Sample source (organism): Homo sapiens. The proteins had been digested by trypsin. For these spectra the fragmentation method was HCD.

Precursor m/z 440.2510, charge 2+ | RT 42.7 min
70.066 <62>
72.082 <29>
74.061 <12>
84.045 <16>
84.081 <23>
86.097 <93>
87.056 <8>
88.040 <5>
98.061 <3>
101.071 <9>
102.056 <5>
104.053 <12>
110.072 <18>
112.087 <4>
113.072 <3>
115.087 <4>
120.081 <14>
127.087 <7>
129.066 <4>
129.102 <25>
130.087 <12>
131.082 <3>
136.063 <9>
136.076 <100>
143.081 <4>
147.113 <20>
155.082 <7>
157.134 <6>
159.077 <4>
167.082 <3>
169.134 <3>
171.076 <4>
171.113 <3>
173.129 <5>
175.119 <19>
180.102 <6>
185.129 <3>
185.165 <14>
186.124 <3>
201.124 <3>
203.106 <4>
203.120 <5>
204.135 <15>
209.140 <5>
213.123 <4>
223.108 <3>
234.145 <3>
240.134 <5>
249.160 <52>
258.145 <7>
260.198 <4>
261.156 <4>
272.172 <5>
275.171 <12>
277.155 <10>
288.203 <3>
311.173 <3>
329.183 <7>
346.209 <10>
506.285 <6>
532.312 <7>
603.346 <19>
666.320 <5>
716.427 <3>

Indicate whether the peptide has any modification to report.
Modifications to report: none.

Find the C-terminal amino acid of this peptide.
Residue: lysine (K).

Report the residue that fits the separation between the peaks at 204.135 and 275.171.
A residue mass of 71.037, that of alanine (A), matches the observed gap of 71.036.

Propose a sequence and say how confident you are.
YLASVAAGK (confidence 0.99)

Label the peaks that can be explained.
72.082 immonium V; 84.081 immonium K-NH3; 86.097 immonium L/I; 101.071 internal AG-CO; 115.087 internal AA-CO; 129.066 internal AG; 129.102 y1-H2O; 130.087 y1-NH3; 131.082 internal AS-CO; 136.076 immonium Y; 143.081 internal AA; 147.113 y1; 157.134 internal LA-CO; 159.077 internal AS; 171.113 internal VA; 185.129 internal LA; 186.124 y2-H2O; 204.135 y2; 249.160 a2; 258.145 y3-NH3; 275.171 y3; 277.155 b2; 329.183 y4-NH3; 346.209 y4; 532.312 y6; 603.346 y7; 716.427 y8

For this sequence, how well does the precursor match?
Theoretical m/z = 440.2504, thus error = +1.5 ppm.